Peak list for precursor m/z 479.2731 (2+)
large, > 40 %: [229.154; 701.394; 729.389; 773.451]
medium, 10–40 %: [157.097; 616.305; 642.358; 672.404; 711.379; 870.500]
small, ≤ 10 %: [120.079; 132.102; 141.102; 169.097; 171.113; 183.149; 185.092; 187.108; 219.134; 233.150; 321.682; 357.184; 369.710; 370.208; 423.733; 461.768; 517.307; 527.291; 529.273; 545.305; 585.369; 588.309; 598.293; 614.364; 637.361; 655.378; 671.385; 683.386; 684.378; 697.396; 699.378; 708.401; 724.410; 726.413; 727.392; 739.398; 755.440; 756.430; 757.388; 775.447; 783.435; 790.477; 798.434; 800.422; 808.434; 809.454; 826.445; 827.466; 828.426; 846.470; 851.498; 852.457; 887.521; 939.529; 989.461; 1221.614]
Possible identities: {"TPSSRLSPL": "confident, 99%"}
Modifications: none
Theoretical neutral mass: 956.5291 Da
Explained intensity: 65%
Backbone bonds with an ion: 6 of 8
Protein: Glycogen synthase kinase-3 alpha (GSK3A, P49840)
Taxon: Homo sapiens
Measured neutral mass: 956.532 Da
Order taken from the database: T1-S3
Interpreted peaks:
132.102 y1
157.097 internal PS-28
171.113 a2
185.092 internal PS
229.154 y2
321.682 b6^2
529.273 b5
585.369 y5
614.364 a6
642.358 b6
655.378 y6-17
672.404 y6
701.394 a7
711.379 b7-18
729.389 b7
808.434 b8-18
826.445 b8

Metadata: The analysed material came from Homo sapiens. Sample conditions: strain: C1R.B*07:02; material: B-lymphoblastoid cells; genotype: transfected with HLA-B*07:02; treatment: uninfected; extract: HLA class I peptides immunopurified with W6/32 antibody; fraction: pool 4. Digestion protocol: none (no protease). Acquisition was done on Q Exactive.